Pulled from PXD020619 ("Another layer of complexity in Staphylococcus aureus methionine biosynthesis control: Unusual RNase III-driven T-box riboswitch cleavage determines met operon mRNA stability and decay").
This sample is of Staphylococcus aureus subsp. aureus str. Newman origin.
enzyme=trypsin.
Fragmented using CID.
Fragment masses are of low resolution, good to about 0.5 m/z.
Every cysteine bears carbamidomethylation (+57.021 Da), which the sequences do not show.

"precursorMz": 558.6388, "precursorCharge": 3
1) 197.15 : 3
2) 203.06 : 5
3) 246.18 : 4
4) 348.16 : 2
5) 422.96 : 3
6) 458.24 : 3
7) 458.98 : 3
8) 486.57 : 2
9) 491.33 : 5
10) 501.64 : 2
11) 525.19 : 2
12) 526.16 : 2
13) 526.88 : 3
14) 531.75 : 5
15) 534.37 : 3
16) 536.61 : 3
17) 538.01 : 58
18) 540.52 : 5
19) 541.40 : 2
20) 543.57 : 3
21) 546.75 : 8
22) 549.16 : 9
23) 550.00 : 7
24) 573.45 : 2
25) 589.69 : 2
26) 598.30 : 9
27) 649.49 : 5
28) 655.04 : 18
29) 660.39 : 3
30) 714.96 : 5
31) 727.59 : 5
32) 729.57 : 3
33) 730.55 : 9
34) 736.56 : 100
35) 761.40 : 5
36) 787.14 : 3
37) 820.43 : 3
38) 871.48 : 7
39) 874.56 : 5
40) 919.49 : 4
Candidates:
#1 TTYLQTWHGTPLKK 45%
#2 TTYIQTWHGTPLKK 45%
Annotated peaks (top candidate):
y9++	534.37
y10++	598.30
y11++	655.04
y12++	736.56
y13++	787.14
b2+	203.06
b3-H2O+	348.16